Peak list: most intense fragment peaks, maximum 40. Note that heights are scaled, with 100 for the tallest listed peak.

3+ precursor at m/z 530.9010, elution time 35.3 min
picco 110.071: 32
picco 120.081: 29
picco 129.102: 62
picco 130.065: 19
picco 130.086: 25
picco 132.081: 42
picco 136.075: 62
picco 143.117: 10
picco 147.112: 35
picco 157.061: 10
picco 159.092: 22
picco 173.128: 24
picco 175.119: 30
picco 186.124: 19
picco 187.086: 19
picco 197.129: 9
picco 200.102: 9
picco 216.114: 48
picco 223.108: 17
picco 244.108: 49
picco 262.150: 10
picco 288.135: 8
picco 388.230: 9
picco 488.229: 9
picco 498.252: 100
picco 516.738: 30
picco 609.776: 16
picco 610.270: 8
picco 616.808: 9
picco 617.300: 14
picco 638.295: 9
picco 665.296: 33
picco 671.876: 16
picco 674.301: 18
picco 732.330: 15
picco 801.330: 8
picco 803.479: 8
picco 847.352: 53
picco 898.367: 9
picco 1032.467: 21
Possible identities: {"GWEWGKDDNDNVR": "99%"}
Molecular formula: C68H95N21O24
Mass error: -3.0 ppm
Share of listed intensity explained: 38%
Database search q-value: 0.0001
Taxon: Mus musculus
Measured neutral mass: 1589.681 Da
Order not fixed by the main ion series: G1-W2, N9-D10, N11-V12
Peak identities: 159.092 (immonium W), 175.119 (y1), 216.114 (a2), 244.108 (b2), 388.230 (y3), 488.229 (y8^2+), 516.738 (y9^2+), 609.776 (y10^2+), 617.300 (y5), 665.296 (y11-H2O^2+), 674.301 (y11^2+), 732.330 (y6), 847.352 (y7), 1032.467 (y9)

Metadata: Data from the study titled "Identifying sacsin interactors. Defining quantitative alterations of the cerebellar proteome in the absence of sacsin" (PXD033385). The study's record names Homo sapiens and Mus musculus. Recorded for this sample: strain: C57BL/6; material: cerebellum; genotype: Sacs knockout; extract: whole tissue lysate (8 M urea); method: Orbitrap Exploris 480. Proteins were proteolysed with trypsin. Method used for fragmentation: HCD.